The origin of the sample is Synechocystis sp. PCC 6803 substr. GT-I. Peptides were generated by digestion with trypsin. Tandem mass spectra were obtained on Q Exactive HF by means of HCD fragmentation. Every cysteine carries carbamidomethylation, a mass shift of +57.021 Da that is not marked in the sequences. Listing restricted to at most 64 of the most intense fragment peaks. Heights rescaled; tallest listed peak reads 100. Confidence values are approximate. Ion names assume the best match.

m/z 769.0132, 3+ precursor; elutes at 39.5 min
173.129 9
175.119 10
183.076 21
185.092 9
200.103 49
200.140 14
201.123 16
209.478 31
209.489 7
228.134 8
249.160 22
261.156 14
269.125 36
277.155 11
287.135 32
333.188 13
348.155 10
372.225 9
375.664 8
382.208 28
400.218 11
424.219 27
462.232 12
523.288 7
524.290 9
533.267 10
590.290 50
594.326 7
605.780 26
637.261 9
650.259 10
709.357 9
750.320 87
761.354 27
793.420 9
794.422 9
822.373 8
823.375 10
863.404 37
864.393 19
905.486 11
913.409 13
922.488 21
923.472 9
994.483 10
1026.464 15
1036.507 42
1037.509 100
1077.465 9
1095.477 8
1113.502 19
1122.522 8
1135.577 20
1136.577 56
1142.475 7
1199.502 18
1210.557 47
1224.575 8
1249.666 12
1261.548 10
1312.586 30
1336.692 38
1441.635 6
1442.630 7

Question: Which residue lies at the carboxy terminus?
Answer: The residue is arginine (R).

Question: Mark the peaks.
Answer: 175.119 = y1 +R, 333.188 = y3 +TG, 462.232 = y4 +E, 533.267 = y5 +A, 590.290 = y6 +G, 750.320 = y7 +C, 375.664 = y7^2, 863.404 = y8 +I, 1026.464 = y9 +Y, 1113.502 = y10 +S, 1210.557 = y11 +P, 605.780 = y11^2, 1441.635 = y14 +GSS, 277.155 = b2 +YL, 864.393 = b8, 1095.477 = b11 +GSS, 1442.630 = b14 +PSY, 287.135 = y6-NH3^2, 650.259 = b6-H2O, 1077.465 = b11-H2O, 1261.548 = b13-H2O, 249.160 = a2, 348.155 = int(PSY)

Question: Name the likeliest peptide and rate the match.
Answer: YLCGSSPVGSSPSYICGAETGR
Certainty: confident

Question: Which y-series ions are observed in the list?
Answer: y1, y3, y4, y5, y6, y7, y8, y9, y10, y11 and y14.

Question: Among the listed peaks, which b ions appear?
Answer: b2, b8, b11 and b14.

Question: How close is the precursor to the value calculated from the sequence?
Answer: A theoretical m/z of 769.0123 puts the error at +1.2 ppm.

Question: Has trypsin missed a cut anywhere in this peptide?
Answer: No missed cleavages.